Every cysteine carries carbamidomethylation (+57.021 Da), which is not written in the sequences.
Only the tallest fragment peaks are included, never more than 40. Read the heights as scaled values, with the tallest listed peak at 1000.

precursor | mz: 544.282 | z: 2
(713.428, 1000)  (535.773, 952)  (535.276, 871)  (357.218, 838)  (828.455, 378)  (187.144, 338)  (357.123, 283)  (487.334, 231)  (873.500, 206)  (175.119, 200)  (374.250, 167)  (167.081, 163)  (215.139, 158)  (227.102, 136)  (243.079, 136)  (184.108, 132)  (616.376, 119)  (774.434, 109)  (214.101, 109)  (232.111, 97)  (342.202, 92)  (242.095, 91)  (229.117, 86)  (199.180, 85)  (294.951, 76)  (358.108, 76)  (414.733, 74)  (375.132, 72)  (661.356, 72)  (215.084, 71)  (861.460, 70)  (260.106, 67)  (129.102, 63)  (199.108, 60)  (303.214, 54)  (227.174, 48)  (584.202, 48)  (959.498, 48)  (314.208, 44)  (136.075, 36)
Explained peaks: y1 = 175.119, y2 = 303.214, y3 = 374.250, y4 = 487.334, y5 = 616.376, y6 = 713.428, y6(2+) = 357.218, y7 = 828.455, y7(2+) = 414.733, y8 = 959.498, b2 = 260.106, b3 = 375.132, b2-H2O = 242.095, b2-NH3 = 243.079, b3-H2O = 357.123, b3-NH3 = 358.108, b5-NH3 = 584.202, a2 = 232.111, p-H2O(2+) = 535.276, p-NH3(2+) = 535.773, int. PE-CO = 199.108, int. PE = 227.102
Top candidate: QMDPELAKR
Chance of being right: 0.99
Modified residues: none
Calculated monoisotopic mass: 1086.5492 Da
Explained intensity: 75%
Cleavages seen: 8 of 8
Protein's organism: Homo sapiens

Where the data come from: Sample origin: Homo sapiens. MS2 fragmentation method: HCD.